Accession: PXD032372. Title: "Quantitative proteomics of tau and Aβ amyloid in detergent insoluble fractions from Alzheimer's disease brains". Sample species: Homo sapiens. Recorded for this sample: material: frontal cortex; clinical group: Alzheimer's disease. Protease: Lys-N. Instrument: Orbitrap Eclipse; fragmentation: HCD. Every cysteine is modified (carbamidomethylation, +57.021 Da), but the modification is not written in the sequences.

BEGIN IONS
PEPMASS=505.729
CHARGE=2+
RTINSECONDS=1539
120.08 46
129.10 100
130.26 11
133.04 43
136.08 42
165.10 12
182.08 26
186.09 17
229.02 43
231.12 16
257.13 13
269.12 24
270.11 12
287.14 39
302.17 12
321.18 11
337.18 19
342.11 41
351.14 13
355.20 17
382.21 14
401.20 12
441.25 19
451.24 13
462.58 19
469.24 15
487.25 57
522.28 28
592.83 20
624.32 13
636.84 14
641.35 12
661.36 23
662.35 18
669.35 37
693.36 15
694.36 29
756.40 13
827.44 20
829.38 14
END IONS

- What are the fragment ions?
  120.08  imm(F)
133.04  imm(C(cam))
136.08  imm(Y)
342.11  y2
669.35  b6
522.28  b5
182.08  y1
829.38  b7
257.13  int(NAA)
451.24  b4
641.35  a6

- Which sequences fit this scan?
  KHNAAFCY
Estimated confidence: 0.99
Other candidates: n/a

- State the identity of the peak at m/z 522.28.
  m/z 522.28 is identified as b5, representing the first 5 residues (KHNAA), charge 1+.

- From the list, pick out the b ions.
  b4, b5, b6 and b7.